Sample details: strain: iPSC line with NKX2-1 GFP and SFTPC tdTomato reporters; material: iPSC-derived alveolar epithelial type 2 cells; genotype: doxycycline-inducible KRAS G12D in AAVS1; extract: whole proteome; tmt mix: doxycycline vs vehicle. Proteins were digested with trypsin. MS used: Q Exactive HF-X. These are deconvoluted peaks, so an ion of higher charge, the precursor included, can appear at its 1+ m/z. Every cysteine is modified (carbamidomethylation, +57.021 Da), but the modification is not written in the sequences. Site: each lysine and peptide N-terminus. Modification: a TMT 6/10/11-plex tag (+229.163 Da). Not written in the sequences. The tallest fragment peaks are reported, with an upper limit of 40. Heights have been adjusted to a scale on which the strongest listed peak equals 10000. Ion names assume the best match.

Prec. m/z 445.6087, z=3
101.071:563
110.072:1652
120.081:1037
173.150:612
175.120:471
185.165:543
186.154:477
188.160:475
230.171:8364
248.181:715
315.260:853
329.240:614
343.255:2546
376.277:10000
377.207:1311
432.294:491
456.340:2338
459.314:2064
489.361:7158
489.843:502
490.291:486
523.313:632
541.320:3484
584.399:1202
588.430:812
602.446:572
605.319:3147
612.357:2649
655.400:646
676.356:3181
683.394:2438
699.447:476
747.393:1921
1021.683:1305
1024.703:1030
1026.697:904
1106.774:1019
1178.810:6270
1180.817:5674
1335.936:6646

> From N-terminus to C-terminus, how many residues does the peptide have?
8 residues in total.

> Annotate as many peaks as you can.
376.28 -> y1 +K; 489.36 -> y2 +I; 588.43 -> y3 +V; 377.21 -> b1 +M(ox); 490.29 -> b2 +L; 605.32 -> b3 +D; 676.36 -> b4 +A; 747.39 -> b5 +A; 541.32 -> b3-CH4SO; 612.36 -> b4-CH4SO; 683.39 -> b5-CH4SO; 230.17 -> tag ion

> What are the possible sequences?
M(ox)LDAAVIK
Match probability: 99%

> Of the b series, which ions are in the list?
b1, b2, b3, b4 and b5.